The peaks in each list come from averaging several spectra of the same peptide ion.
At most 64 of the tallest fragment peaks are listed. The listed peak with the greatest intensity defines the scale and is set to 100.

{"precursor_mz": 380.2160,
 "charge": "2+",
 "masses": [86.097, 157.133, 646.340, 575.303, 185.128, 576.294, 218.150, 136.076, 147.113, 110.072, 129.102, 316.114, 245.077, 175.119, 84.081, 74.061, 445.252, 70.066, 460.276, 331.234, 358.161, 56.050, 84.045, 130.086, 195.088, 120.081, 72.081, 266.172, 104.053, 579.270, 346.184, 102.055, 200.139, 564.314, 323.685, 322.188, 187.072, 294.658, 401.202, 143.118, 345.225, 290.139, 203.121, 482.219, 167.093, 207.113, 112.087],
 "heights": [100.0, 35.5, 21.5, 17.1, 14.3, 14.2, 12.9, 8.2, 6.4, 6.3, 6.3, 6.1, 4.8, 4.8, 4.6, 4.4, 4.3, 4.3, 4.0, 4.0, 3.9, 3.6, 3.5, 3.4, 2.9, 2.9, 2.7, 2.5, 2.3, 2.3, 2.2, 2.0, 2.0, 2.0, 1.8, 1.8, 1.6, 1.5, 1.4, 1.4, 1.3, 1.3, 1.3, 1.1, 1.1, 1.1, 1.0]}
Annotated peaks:
y1 +K: 147.113
y2 +A: 218.150
y3 +I: 331.234
y4 +E: 460.276
y5 +D: 575.303
y6 +A: 646.340
b2 +LA: 185.128
y1-H2O: 129.102
y1-NH3: 130.086
y2-H2O: 200.139
a2: 157.133
internal AD: 187.072
internal DE: 245.077
internal ADE: 316.114
internal DEI: 358.161
E-H2O immonium: 84.045
K-NH3 immonium: 84.081
L/I immonium: 86.097
E immonium: 102.055
ID: LADEIAK - 99%
Intensity explained: 75%; Cleavages seen: 6 of 6; Stretches of unproven order: none

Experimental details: In terms of species, the sample is from Escherichia coli. Which fragmentation method? HCD.